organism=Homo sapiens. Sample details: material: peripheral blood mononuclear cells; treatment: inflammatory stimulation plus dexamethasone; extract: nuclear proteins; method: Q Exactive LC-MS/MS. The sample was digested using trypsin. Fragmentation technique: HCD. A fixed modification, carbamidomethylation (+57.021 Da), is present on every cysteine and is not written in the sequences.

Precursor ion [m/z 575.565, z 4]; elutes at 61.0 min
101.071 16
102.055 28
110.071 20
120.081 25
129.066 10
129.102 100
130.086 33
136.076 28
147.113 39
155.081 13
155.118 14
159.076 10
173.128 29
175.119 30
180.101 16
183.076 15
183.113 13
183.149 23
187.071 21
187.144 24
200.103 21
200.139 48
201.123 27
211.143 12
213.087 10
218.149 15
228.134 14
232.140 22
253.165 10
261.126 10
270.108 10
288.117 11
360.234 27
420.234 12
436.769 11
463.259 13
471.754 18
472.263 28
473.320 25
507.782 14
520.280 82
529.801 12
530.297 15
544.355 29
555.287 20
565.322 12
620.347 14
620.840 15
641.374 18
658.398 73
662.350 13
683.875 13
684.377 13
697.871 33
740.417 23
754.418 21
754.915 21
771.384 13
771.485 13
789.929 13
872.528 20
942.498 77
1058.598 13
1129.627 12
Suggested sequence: LREKEDSLAQAGETINALKGR - confident
Mods: none
Monoisotopic mass: 2298.2292 Da
Source protein: Mitotic spindle assembly checkpoint protein MAD1 (MAD1L1, Q9Y6D9)
Location: 145-165
Organism: Homo sapiens
Precursor neutral mass: 2298.231 Da
Residues whose order the peaks leave open: L1-Q10, G12-E13
Assignments: 175.119 (y_1); 232.140 (y_2); 360.234 (y_3); 473.320 (y_4); 544.355 (y_5); 658.398 (y_6); 771.485 (y_7); 872.528 (y_8); 436.769 (y_8++); 1058.598 (y_10); 529.801 (y_10++); 1129.627 (y_11); 565.322 (y_11++); 641.374 (y_6-NH3); 620.347 (y_12-H2O++); 620.840 (y_12-NH3++); 942.498 (y_18-NH3++); 253.165 (b_2-NH3); 270.108 (int(GET-H2O)); 288.117 (int(GET)); 101.071 (Q immonium); 102.055 (E immonium)